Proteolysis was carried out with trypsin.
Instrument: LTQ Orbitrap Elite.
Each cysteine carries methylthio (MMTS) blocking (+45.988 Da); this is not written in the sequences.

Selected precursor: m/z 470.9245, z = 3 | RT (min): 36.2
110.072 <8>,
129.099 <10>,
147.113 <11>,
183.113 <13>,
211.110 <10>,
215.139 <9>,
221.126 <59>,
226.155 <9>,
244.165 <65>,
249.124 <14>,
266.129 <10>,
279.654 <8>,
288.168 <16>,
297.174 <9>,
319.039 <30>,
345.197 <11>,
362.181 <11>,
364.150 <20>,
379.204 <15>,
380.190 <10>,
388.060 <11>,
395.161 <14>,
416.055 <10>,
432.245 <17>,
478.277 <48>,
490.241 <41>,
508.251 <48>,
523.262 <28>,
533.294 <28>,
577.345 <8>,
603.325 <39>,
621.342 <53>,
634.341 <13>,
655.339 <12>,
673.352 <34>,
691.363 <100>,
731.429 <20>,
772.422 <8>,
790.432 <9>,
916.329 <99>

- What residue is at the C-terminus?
  That is lysine (K).

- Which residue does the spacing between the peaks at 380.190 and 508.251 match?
  Observed difference: 128.061. Matching residue: glutamine (Q). Residue mass: 128.059.

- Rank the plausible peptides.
  EIHQIVGTTSTPK
Estimated probability: 0.99

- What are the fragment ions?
  110.07 is Imm-H, 147.11 is y1, 215.14 is a2, 226.16 is y2-18, 244.17 is y2, 362.18 is b3-18, 380.19 is b3, 432.25 is y4, 478.28 is int(HQIV), 490.24 is b4-18, 508.25 is b4, 533.29 is y5, 603.33 is b5-18, 621.34 is b5, 634.34 is y6, 673.35 is y7-18, 691.36 is y7, 772.42 is y8-18, 790.43 is y8

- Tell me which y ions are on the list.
  y1, y2, y4, y5, y6, y7 and y8.